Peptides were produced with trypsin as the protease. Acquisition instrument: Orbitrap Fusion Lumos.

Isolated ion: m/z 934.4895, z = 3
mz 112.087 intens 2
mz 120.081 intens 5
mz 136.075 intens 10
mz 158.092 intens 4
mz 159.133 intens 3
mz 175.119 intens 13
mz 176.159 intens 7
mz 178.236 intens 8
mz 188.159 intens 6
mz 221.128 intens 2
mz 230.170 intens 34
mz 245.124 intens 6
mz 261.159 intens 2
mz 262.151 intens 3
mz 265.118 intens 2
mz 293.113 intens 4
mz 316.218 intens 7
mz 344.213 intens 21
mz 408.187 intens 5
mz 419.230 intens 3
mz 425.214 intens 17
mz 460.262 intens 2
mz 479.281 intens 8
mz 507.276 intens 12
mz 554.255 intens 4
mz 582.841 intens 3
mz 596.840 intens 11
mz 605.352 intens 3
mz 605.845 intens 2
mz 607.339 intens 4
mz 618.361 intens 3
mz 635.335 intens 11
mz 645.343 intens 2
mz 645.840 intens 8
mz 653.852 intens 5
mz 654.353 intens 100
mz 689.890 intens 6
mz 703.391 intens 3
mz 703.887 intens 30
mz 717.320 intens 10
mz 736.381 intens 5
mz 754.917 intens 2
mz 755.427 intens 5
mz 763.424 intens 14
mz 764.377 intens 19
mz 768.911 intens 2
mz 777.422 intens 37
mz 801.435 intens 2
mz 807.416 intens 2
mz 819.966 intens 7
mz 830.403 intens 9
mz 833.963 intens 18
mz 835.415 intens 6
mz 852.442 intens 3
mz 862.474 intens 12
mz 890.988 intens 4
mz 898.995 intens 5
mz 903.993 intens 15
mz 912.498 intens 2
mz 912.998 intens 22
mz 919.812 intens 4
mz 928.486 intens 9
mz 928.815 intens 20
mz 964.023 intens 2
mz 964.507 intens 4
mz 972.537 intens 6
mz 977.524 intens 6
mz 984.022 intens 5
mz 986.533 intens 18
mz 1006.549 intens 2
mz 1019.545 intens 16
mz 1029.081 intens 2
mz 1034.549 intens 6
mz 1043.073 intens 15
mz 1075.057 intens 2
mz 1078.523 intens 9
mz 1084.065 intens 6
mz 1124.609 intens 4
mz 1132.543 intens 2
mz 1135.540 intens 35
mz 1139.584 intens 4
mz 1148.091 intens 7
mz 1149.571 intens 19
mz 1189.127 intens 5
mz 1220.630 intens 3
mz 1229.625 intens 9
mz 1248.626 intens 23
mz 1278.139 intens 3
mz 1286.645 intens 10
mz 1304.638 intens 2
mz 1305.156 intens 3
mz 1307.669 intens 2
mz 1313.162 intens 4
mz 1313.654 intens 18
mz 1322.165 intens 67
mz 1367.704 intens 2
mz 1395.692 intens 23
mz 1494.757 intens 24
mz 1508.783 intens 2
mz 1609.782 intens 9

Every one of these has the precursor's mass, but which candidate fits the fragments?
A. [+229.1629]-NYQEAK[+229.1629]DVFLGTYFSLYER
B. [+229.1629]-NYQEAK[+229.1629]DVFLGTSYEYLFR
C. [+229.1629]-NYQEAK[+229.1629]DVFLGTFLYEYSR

Candidate C, [+229.1629]-NYQEAK[+229.1629]DVFLGTFLYEYSR.

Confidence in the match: almost certain
Fragment annotation: b7++ at 654.353 | b9++ at 777.422 | y9 at 1135.540 | tag ion at 230.170 | b8++ at 703.887 | y12 at 1494.757 | y10 at 1248.626 | y11 at 1395.692 | b12++ at 912.998 | b1 at 344.213 | precursor-NH3+++ at 928.815 | b4 at 764.377 | b13++ at 986.533 | b10++ at 833.963 | y3 at 425.214 | y15++ at 1019.545 | b12-H2O++ at 903.993 | b14++ at 1043.073 | y1 at 175.119 | b11++ at 862.474 | b2 at 507.276 | b3 at 635.335 | b6++ at 596.840 | y5 at 717.320 | immonium Y at 136.075 | precursor-H2O+++ at 928.486 | y18++ at 1229.625 | y6 at 830.403 | y13 at 1609.782 | y8 at 1078.523 | a2 at 479.281 | b7-NH3++ at 645.840 | a1 at 316.218 | y17++ at 1148.091 | b13-H2O++ at 977.524 | b5 at 835.415 | y2-NH3 at 245.124 | y16++ at 1084.065 | immonium F at 120.081 | b16++ at 1189.127 | a4 at 736.381 | y14++ at 984.022 | y3-NH3 at 408.187 | b15++ at 1124.609 | y1-NH3 at 158.092 | a3 at 607.339 | internal YE at 293.113 | y17-NH3++ at 1139.584 | y4 at 554.255 | internal FLGT at 419.230 | y18-H2O++ at 1220.630 | y2 at 262.151 | internal FL at 261.159 | a5 at 807.416 | immonium R-NH3 at 112.087 | internal YE-CO at 265.118 | y16-H2O++ at 1075.057 | b9-NH3++ at 768.911 | b7-H2O++ at 645.343